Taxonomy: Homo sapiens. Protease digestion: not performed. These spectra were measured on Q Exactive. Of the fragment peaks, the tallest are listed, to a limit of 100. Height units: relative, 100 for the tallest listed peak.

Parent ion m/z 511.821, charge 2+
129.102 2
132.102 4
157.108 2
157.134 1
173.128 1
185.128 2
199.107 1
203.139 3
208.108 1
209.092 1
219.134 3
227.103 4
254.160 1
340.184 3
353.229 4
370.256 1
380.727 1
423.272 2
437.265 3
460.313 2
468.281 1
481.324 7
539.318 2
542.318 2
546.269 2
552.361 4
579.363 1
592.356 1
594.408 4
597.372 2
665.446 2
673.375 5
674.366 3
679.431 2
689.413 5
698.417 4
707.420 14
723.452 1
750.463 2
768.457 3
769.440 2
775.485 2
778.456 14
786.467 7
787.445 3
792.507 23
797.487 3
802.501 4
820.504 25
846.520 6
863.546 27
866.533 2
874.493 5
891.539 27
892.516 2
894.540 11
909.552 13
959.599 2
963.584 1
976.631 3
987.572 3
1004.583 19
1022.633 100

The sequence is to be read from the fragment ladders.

The neutral mass of the precursor (m/z 511.821, 2+) is 1021.627 Da.

The y series goes from the C-terminus, and its starting value is water plus a proton (19.018):
y1 132.102: +113.084 = L/I
y2 203.139: +71.037 = A
y(n) 542.318: +339.179 = unidentified residues
y(n) 866.533: +324.215 = unidentified residues
MH+ exceeds the last y ion by 156.10, corresponding to R

b series, read from the N-terminus, beginning at a proton (1.007):
b2 254.160: +253.153 = tentatively P + R, order unknown
b3 353.229: +99.069 = V
b4 481.324: +128.095 = K
b6 707.420: +226.096 = tentatively E + P, order unknown
b7 820.504: +113.084 = L/I
b8 891.539: +71.035 = A
Between the last b ion and the whole peptide (MH+ - H2O): 113.09 = L/I

Given the precursor mass, the b ion at 254.160 and the y ion at 866.533 break bonds that are 97.05 apart: P

Putting the steps together: RPVK<226.096>LAL. This is not a full sequence. I and L are not distinguished.

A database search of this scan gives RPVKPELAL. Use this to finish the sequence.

PE accounts for the 226.096 gap (calc. 226.095).
Its calculated mass is 1021.628 Da, and the precursor gives 1021.627.

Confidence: 0.99
Peak assignments: 132.102 is y1; 185.128 is y2-H2O; 203.139 is y2; 254.160 is b2; 340.184 is PEL internal; 353.229 is b3; 437.265 is b8-H2O^2; 468.281 is KPEL internal; 481.324 is b4; 542.318 is y5; 689.413 is b6-H2O; 707.420 is b6; 792.507 is a7; 820.504 is b7; 863.546 is a8; 866.533 is y8; 891.539 is b8; 1022.633 is prec